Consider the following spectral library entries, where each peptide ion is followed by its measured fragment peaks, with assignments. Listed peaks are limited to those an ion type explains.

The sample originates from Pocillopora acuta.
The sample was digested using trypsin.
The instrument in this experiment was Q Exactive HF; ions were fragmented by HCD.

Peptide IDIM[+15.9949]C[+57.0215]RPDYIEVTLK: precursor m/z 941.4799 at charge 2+
130.086  172 y1-NH3
136.076  133 Y immonium
147.113  347 y1
201.123  115 a2
215.139  85 TL internal
229.118  84 b2
260.197  276 y2
361.244  334 y3
460.314  159 y4
589.359  75 y5
590.760  112 b9^2
647.303  73 b10^2
711.823  191 b11^2
795.422  210 y13-CH4SO^2
802.878  76 b13-H2O^2
827.422  215 y13^2
865.510  106 y7
909.479  999 precursor-CH4SO^2
932.465  113 precursor-H2O^2
953.447  120 b8-CH4SO
1017.452  152 b8
1077.586  82 y9
1180.510  137 b9
1229.593  84 b10-CH4SO
1293.596  174 b10
1358.641  194 b11-CH4SO
1422.642  223 b11
1457.712  106 b12-CH4SO
1521.710  98 b12
1622.752  83 b13
Match confidence: 0.99

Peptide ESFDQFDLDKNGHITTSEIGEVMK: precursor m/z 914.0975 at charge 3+
217.081  219 b2
244.093  227 DQ internal
278.153  314 y2
346.138  211 b3-H2O
461.165  260 b4-H2O
563.285  264 y5
676.372  213 y6
822.424  240 y15^2
892.447  278 y8
908.104  207 precursor-H2O^3
936.479  246 y17^2
993.490  452 y9
994.494  567 y9+i
1067.528  461 y19^2
1094.540  999 y10
1189.081  197 y21^2
1207.625  437 y11
Match confidence: 0.99